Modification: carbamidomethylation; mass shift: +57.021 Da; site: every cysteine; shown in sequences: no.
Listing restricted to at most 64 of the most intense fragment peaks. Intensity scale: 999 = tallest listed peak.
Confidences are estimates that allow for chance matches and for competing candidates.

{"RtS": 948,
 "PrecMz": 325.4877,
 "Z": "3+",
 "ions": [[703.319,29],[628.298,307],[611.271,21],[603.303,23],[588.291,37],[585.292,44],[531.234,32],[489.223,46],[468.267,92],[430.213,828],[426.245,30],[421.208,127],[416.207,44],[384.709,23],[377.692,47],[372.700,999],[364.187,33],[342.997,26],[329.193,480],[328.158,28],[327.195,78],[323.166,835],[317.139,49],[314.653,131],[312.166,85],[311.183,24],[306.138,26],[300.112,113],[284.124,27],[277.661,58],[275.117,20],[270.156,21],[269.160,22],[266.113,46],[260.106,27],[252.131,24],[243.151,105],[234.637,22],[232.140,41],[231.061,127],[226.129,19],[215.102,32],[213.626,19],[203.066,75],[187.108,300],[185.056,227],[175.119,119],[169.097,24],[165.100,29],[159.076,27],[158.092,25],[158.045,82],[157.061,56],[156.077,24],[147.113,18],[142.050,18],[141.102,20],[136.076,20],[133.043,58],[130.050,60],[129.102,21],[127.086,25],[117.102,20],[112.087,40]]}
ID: N(deam)DVCRPGR (99%)
PTMs: deamidation on N1
Intensity explained: 78%
Protein: Sodium/potassium-transporting ATPase subunit beta-2 (ATP1B2, P14415)
Organism: Homo sapiens
Neutral mass: 973.441 Da
Peaks accounted for: y(6)++ 372.700, y(5)++ 323.166, y(7)++ 430.213, y(3) 329.193, y(5)-NH3 628.298, int. DV-CO 187.108, y(5)-NH3++ 314.653, y(7)-H2O++ 421.208, b(2) 231.061, y(1) 175.119, y(4)++ 243.151, y(4)-NH3 468.267, y(3)-NH3 312.166, a(2) 203.066, imm(C(cam)) 133.043, int. CR 317.139, int. VCR 416.207, y(2) 232.140, imm(R-NH3) 112.087, y(6)-NH3++ 364.187, int. DV 215.102, int. DVCR 531.234, y(3)++ 165.100, int. VC 260.106, y(1)-NH3 158.092, y(3)-H2O 311.183, y(4)-NH3++ 234.637

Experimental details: The sample was sourced from Homo sapiens. Sample conditions: clinical group: histologically normal; time: adult; material: retina; extract: basic reversed-phase peptide fractionation; method: basic reversed-phase fractionation, LTQ Orbitrap Elite; fraction: 09. Cleavage enzyme: trypsin. Fragmented by HCD.